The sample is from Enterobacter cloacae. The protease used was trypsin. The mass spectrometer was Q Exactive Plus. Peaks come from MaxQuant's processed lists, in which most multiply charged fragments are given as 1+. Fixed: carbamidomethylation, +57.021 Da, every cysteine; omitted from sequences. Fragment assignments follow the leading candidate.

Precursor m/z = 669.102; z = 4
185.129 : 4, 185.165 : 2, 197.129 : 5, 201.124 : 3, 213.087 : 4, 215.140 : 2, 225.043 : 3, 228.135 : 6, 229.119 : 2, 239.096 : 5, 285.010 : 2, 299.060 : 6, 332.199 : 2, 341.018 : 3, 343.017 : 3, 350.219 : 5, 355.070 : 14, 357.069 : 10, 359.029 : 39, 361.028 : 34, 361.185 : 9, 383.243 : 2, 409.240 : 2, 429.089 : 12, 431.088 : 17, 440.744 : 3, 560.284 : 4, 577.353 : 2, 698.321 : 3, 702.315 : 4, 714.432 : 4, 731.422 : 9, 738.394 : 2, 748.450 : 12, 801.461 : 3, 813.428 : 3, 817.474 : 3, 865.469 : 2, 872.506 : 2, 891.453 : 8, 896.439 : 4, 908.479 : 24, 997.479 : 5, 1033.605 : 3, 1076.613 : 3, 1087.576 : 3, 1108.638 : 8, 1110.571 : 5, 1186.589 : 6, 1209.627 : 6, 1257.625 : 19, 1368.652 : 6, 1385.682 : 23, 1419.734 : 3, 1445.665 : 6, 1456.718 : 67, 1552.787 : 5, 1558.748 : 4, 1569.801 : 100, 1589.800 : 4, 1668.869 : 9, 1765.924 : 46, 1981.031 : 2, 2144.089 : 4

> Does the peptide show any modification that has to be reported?
Yes (carbamylation on K6).

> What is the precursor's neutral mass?
The expression (m/z − 1.00728) × 4 evaluates to 2672.379 Da.

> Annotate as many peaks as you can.
m/z 361.185: y3
m/z 702.315: y6
m/z 1186.589: y10
m/z 1257.625: y11
m/z 1385.682: y12
m/z 1456.718: y13
m/z 1569.801: y14
m/z 1668.869: y15
m/z 1765.924: y16
m/z 350.219: b3
m/z 577.353: b5
m/z 748.450: b6
m/z 908.479: b7
m/z 1368.652: y12-NH3
m/z 1552.787: y14-NH3
m/z 731.422: b6-NH3
m/z 891.453: b7-NH3
m/z 1087.576: b9-NH3
m/z 185.165: a2
m/z 185.129: internal LA
m/z 197.129: internal PV
m/z 215.140: internal TL
m/z 228.135: internal IN

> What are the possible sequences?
{"LVHINK(carb)CPVLAQANTLRPEDADR": "fairly confident, 90%"}

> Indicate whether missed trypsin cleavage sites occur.
No, none.

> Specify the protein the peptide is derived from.
Exodeoxyribonuclease I (sbcB, A0A0M9I2A8), residues 352 to 374; number of other genes with the same peptide: 6.

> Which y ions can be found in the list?
y3, y6, y10, y11, y12, y13, y14, y15 and y16.